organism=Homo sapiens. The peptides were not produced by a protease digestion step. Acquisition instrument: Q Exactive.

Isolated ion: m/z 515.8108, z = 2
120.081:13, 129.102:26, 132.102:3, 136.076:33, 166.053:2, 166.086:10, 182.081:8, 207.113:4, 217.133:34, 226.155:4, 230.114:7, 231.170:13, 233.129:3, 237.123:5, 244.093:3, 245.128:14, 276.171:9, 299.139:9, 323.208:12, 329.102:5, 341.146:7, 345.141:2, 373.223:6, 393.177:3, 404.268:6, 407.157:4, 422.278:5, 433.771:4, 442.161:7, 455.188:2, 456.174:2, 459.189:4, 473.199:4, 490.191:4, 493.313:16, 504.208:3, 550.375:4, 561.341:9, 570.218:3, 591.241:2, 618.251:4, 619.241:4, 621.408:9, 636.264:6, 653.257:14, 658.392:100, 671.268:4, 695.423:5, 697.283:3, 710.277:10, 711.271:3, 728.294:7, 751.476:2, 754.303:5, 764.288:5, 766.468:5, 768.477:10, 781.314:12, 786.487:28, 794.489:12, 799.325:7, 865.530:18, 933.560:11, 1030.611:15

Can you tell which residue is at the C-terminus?
Phenylalanine, F.

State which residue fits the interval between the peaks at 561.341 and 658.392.
The two peaks differ by 97.051; this matches proline (P), residue mass 97.053.

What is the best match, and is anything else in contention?
1. PFKPPKVAF (0.99)

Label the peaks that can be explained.
immonium F = 120.081; y1 = 166.086; a2 = 217.133; internal-KP = 226.155; y2 = 237.123; b2 = 245.128; internal-FK = 276.171; internal-KPP = 323.208; b3 = 373.223; internal-PPKV = 422.278; internal-PPKVA = 493.313; y5 = 561.341; y6 = 658.392; b6 = 695.423; y7 = 786.487; b7 = 794.489; b8 = 865.530; y8 = 933.560; precursor = 1030.611

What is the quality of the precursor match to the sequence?
theoretical_mz=515.8078; error=+5.7 ppm.